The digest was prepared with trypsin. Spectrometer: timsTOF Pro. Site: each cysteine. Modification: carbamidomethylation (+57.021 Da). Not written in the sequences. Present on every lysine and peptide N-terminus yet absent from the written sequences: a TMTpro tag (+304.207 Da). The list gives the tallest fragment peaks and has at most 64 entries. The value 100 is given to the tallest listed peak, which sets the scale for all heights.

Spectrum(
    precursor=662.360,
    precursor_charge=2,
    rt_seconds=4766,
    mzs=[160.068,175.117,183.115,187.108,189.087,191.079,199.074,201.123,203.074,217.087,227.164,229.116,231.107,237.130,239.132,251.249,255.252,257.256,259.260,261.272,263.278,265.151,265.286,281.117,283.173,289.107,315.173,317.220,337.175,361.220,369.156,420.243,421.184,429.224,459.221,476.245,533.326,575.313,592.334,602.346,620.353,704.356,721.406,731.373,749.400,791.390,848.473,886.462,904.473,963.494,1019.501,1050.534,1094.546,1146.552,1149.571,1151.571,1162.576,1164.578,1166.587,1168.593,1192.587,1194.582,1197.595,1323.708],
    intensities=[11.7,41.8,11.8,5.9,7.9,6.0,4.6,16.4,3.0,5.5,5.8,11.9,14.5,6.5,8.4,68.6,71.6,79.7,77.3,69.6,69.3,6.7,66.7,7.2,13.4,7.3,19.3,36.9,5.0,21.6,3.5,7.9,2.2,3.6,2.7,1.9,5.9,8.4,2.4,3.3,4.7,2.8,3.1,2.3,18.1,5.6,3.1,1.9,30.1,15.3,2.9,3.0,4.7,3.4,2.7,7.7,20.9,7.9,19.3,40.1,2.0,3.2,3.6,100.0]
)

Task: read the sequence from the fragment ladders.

For precursor m/z 662.360 and charge 2+: neutral mass 1322.705 Da.

y fragments, read from the C-terminus, starting with one water and one proton (19.018):
y1 175.117: +156.099 = R
y3 361.220: +186.103 = a gap, perhaps S + V
y4 476.245: +115.025 = D
y5 575.313: +99.068 = V
y6 704.356: +129.043 = E
y7 791.390: +87.034 = S
y8 904.473: +113.083 = L/I
Delta mass, final y ion to intact peptide (MH+): 419.24 = D with the terminal +304.21

We read the b series from the N-terminus, starting from a proton (1.007):
b1 420.243: +419.236 = D with the terminal +304.21
b2 533.326: +113.083 = L/I
b3 620.353: +87.027 = S
b4 749.400: +129.047 = E
b5 848.473: +99.073 = V
b6 963.494: +115.021 = D
b7 1050.534: +87.040 = S
Subtract the last b ion from the whole peptide (MH+, less water): 255.17 = a gap, perhaps R + V

From b 1050.534, y 175.117 and the neutral mass: 99.07 = V

Match = DLSEVDSVR, mass (calc.) = 1322.700 Da. The mass differences alone cannot distinguish L from I.

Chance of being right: 0.99
Marked peaks: 175.117 y1 | 361.220 y3 | 420.243 b1 | 459.221 y4-17 | 476.245 y4 | 533.326 b2 | 575.313 y5 | 602.346 b3-18 | 620.353 b3 | 704.356 y6 | 721.406 a4 | 749.400 b4 | 791.390 y7 | 848.473 b5 | 886.462 y8-18 | 904.473 y8 | 963.494 b6 | 1050.534 b7 | 1323.708 prec